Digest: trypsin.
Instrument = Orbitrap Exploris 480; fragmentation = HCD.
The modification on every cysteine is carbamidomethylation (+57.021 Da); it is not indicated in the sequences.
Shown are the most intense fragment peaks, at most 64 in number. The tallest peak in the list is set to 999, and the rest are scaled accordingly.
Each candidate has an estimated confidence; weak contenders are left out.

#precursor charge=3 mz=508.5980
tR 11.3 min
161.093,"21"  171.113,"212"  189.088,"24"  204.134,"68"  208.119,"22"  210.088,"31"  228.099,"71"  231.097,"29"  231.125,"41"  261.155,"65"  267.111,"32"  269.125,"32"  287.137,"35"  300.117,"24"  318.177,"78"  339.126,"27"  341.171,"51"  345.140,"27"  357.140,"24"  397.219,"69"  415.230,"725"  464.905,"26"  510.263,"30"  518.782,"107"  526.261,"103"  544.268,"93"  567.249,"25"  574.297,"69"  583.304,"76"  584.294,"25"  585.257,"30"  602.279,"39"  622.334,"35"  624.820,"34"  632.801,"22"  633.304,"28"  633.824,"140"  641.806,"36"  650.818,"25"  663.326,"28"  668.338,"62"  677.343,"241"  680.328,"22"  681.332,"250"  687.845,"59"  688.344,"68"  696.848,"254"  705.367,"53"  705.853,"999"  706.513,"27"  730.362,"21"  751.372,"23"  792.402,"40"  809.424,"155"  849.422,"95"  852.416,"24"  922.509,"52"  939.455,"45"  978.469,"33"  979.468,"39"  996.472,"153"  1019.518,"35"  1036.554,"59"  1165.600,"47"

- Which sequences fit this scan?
  IGSTENLKHQ(+0.98)PGGGK (99%)

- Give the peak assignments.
  y14++: 705.853
y5: 415.230
y14-H2O++: 696.848
y7: 681.332
y13++: 677.343
b2: 171.113
y8: 809.424
y12++: 633.824
y10++: 518.782
y6: 544.268
y4: 318.177
y11++: 583.304
y11-H2O++: 574.297
y2: 204.134
y3: 261.155
y13-H2O++: 668.338
y10: 1036.554
y9: 922.509
y7++: 341.171
y11: 1165.600
y8-NH3: 792.402
b6: 602.279
y10-NH3: 1019.518
y12-H2O++: 624.820
internal PGGG: 269.125
internal HQ(+0.98): 267.111
y10-NH3++: 510.263
b6-NH3: 585.257
internal TE: 231.097
internal TEN: 345.140
internal ST: 189.088
y5++: 208.119
b14-H2O++: 680.328
internal ST-CO: 161.093